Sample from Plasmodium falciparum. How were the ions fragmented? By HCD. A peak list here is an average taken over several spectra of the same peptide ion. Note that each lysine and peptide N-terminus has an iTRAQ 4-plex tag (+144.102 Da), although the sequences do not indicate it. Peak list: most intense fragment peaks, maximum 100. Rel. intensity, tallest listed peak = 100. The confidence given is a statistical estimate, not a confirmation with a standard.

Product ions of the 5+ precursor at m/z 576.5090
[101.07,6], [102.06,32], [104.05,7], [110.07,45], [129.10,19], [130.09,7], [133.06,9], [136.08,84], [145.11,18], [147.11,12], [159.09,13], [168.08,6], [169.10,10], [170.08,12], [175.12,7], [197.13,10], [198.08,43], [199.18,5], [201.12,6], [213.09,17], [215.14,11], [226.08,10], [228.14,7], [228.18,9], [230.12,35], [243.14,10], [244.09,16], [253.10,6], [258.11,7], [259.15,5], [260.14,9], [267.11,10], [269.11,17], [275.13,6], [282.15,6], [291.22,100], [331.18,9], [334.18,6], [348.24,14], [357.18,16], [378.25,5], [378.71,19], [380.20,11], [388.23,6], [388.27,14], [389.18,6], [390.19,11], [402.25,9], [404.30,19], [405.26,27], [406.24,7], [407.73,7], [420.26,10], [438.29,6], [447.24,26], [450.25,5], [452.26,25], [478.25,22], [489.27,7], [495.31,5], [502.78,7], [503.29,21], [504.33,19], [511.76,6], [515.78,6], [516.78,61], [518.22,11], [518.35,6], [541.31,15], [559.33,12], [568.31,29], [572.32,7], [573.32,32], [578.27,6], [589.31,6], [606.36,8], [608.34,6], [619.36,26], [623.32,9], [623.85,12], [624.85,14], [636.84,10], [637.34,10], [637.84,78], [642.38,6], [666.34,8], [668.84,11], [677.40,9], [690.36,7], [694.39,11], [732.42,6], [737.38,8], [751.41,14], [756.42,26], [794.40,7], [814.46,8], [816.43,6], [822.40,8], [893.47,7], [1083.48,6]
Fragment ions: 291.22 = y1; 637.84 = b8²⁺; 516.78 = b6²⁺; 110.07 = immonium H; 573.32 = b7²⁺; 102.06 = immonium E; 568.31 = y8²⁺; 405.26 = y2; 756.42 = y5; 447.24 = y6²⁺; 619.36 = y4; 452.26 = b5²⁺; 504.33 = y3; 378.71 = y5²⁺; 145.11 = tag ion; 244.09 = internal-NE; 357.18 = internal-EIN; 751.41 = b10²⁺; 624.85 = y9²⁺; 215.14 = internal-EL-CO; 694.39 = b9²⁺; 518.22 = b3; 380.20 = internal-LEH; 226.08 = internal-NE-H2O; 243.14 = internal-EL; 267.11 = internal-EH; 402.25 = internal-KE; 260.14 = b1; 737.38 = y11-H2O²⁺; 893.47 = y6; 228.14 = internal-IN; 511.76 = y7²⁺; 253.10 = internal-HD; 275.13 = internal-HH; 388.23 = y2-NH3; 389.18 = b2
Candidate peptides:
- DEELKELEINEILEHHDVNK (0.99)
PTMs: only the fixed ones
Calculated monoisotopic mass: 2877.5085 Da
Share of listed intensity explained: 52%
Bonds covered: 18 of 19
Species: Plasmodium falciparum